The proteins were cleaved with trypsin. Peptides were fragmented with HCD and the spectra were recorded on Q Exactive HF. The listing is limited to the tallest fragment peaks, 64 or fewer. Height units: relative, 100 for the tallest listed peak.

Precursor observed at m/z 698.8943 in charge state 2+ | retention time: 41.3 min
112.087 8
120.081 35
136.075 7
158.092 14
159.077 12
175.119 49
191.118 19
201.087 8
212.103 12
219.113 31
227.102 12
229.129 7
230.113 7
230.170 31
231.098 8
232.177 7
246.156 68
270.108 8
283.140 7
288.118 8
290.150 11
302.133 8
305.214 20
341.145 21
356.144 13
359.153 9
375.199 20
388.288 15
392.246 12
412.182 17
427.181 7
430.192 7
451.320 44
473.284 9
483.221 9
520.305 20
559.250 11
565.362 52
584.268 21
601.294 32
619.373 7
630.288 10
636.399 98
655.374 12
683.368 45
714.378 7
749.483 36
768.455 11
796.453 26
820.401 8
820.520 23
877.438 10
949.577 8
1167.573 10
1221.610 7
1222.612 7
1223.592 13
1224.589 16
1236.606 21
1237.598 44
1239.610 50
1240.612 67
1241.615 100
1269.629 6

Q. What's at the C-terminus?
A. Lysine (K).

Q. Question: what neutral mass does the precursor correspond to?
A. The expression (m/z − 1.00728) × 2 evaluates to 1395.774 Da.

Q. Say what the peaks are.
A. 451.320 -> y1 +K[TMTpro] | 565.362 -> y2 +N | 636.399 -> y3 +A | 749.483 -> y4 +I | 820.520 -> y5 +A | 219.113 -> b2 +FA | 290.150 -> b3 +A | 619.373 -> y3-17 | 559.250 -> b6-18 | 630.288 -> b7-18 | 191.118 -> a2 | 212.103 -> internal-AGT-18 | 230.113 -> internal-AGT | 270.108 -> internal-GTE-18 | 288.118 -> internal-GTE | 302.133 -> internal-TEA | 359.153 -> internal-AGTE | 120.081 -> Imm-F | 305.214 -> intact tag

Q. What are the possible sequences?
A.
1. FAAGTEAIANK[TMTpro]: very high